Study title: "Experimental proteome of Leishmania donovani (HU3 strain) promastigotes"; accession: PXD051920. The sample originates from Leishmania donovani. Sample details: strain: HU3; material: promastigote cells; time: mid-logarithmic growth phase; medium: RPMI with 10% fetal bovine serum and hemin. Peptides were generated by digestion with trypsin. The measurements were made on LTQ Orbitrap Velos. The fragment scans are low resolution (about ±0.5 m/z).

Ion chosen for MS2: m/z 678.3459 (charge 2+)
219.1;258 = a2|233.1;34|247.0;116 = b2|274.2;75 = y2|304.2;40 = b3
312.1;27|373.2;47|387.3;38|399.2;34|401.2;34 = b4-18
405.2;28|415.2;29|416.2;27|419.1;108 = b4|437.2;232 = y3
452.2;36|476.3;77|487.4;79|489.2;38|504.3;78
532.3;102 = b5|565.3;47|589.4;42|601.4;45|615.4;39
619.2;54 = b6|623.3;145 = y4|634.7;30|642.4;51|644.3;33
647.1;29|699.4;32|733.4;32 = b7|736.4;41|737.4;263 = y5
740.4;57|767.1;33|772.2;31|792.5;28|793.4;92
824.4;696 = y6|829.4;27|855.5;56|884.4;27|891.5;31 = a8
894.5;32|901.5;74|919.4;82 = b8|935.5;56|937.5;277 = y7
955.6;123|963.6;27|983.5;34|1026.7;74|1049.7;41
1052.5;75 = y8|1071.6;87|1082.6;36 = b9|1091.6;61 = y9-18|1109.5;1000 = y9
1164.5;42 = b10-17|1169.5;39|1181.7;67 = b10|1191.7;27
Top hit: FVGDLSNWYVR (high, 99%)
Modified residues: none; Matched intensity: 66%; Cleavages seen: 9 of 10; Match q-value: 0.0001